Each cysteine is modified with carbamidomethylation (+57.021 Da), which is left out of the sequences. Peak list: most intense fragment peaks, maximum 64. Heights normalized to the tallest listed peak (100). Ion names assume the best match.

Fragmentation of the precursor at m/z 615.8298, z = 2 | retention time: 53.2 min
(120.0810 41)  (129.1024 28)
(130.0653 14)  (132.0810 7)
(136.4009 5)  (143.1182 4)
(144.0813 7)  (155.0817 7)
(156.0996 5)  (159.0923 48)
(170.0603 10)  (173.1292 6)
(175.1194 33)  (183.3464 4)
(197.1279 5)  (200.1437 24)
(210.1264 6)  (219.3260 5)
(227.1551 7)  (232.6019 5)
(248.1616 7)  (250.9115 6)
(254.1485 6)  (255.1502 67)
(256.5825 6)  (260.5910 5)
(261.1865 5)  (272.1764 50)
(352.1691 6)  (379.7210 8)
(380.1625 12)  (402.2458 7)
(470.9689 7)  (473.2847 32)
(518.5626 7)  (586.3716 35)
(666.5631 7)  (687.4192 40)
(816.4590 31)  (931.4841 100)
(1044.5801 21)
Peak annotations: 175.1194: y1 +R, 402.2458: y3 +QV, 473.2847: y4 +A, 586.3716: y5 +L, 687.4192: y6 +T, 816.4590: y7 +E, 931.4841: y8 +D, 1044.5801: y9 +L, 272.1764: a2, 159.0923: imm. W
Candidate: WLDETLAQVR
Assignment confidence: 99%
Monoisotopic mass: 1229.6404 Da | Precursor mass error: +3.7 ppm | Matched intensity: 54% | Species: Homo sapiens

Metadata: Sample: Homo sapiens. The proteins had been digested by trypsin. Fragmented using HCD.